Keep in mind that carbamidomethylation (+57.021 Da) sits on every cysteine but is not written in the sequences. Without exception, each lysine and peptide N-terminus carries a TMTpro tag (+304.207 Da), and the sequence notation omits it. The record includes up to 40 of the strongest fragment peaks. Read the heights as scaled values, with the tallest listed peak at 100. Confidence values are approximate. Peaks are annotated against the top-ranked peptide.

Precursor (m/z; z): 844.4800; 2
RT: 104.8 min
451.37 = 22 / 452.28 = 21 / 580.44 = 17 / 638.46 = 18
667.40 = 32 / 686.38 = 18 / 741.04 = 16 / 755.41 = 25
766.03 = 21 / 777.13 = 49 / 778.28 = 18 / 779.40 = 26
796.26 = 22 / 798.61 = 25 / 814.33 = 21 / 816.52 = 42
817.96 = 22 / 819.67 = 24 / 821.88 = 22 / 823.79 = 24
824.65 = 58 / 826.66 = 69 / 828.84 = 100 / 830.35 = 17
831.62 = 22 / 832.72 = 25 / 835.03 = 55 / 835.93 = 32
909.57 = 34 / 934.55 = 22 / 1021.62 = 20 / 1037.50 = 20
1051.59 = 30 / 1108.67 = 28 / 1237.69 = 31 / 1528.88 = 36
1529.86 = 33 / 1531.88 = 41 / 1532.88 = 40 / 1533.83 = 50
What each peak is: 451.37 y1; 667.40 y3; 909.57 y5; 1037.50 y6; 452.28 b1; 779.40 b4; 1021.62 b6; 1237.69 b8; 580.44 y2 or b2; 1108.67 y7 or b7; 835.03 p-H2O²⁺
First choice: FQAQLESEK
Match probability: 99%
Also possible: none found
Chemical formula: C63[13C]14H124N14[15N]4O23; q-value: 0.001; From protein: TATA element modulatory factor (TMF1, P82094); Residues: 845-853; Precursor neutral mass: 1686.945 Da; Residues the ladder does not order: Q2-A3, L5-E6, S7-E8

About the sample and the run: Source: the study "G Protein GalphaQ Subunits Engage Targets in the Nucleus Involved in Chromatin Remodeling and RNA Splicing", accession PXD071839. The material is from Homo sapiens. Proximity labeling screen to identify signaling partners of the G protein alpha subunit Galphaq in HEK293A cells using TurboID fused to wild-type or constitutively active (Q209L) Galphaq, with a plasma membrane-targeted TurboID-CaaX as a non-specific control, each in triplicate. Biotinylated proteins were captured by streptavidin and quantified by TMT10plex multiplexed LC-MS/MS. Experimental condition: strain: HEK293A; material: cells; extract: streptavidin pulldown of biotinylated proteins; multiplexed conditions: Galphaq(Q209L)-TurboID, Galphaq(wild type)-TurboID, TurboID-CaaX control. Enzyme: trypsin. For these measurements the instrument was Orbitrap Fusion and fragmentation was done by CID. Fragment m/z values are accurate only to about 0.5.